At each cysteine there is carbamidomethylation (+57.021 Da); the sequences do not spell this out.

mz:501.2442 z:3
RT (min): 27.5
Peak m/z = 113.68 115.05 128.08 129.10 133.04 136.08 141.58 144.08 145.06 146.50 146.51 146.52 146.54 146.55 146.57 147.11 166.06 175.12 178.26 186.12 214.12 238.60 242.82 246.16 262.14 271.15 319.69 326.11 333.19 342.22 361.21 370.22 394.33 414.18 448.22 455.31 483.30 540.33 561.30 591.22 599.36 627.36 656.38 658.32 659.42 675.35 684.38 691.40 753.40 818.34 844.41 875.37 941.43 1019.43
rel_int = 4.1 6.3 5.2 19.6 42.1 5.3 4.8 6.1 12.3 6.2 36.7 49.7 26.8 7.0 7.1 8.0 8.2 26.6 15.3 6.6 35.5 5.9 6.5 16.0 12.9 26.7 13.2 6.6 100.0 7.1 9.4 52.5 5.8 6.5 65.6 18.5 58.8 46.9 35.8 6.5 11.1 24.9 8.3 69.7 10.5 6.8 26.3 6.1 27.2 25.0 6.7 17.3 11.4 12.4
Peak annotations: 175.12 [y1+] | 246.16 [y2+] | 333.19 [y3+] | 448.22 [y4+] | 561.30 [y5+] | 658.32 [y6+] | 818.34 [y7+] | 875.37 [y8+] | 1019.43 [y10+] | 271.15 [b2+] | 370.22 [b3+] | 483.30 [b4+] | 540.33 [b5+] | 627.36 [b6+] | 684.38 [b7+] | 844.41 [b8+] | 941.43 [b9+] | 455.31 [a4+] | 599.36 [a6+] | 145.06 [internal-GS] | 133.04 [imm C(cam)]
Putative IDs:
* NRVIGSGCN(-nh3)LDSAR (prob. 0.90)
PTMs: ammonia loss on N9 | Formula: C59H100N22O22S | Calculated mass: 1500.7103 Da | Precursor mass error: +0.3 ppm | Matched intensity: 64% | Bonds covered: 12 of 13 | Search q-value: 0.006 | Precursor neutral mass: 1500.711 Da | Order not shown by the fragments: N1-R2

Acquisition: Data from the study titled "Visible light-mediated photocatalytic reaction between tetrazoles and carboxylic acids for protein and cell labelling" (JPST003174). Conditions of this sample: material: aldolase protein. The protein sample was treated with trypsin for digestion. Fragmented using HCD.